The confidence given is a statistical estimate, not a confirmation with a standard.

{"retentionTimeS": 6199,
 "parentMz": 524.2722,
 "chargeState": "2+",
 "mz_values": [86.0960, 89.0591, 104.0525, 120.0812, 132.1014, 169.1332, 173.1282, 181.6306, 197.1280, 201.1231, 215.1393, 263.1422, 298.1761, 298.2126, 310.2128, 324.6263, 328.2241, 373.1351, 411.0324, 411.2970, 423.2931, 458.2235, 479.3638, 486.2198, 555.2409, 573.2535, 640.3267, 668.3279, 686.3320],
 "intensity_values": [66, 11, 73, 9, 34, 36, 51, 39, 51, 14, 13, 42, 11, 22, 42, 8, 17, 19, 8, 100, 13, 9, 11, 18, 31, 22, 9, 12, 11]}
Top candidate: SIGAEDIVML [99%]
Chemical formula: C45H78N10O16S; Calculated mass: 1046.5318 Da; Precursor mass error: -1.9 ppm; Explained intensity: 48%; Cleavages seen: 6 of 9; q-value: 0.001; Residues the ladder does not order: S1-I2, G3-E5
Fragment annotation:
- 132.1014: y1
- 263.1422: y2
- 201.1231: b2
- 458.2235: b5
- 573.2535: b6
- 686.3320: b7
- 555.2409: b6-H2O
- 668.3279: b7-H2O
- 173.1282: a2
- 373.1351: int(GAED)
- 86.0960: immonium L/I
- 104.0525: immonium M

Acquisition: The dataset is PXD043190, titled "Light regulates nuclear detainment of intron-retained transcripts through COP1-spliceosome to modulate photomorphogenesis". Sample organism: Arabidopsis thaliana. Conditions of this sample: genotype: DCS2 overexpression (YFP tag); treatment: immunoprecipitation bait DCS2 (YFP tag). Proteolytic enzyme: trypsin. Tandem mass spectra were obtained on Orbitrap Fusion by means of HCD fragmentation.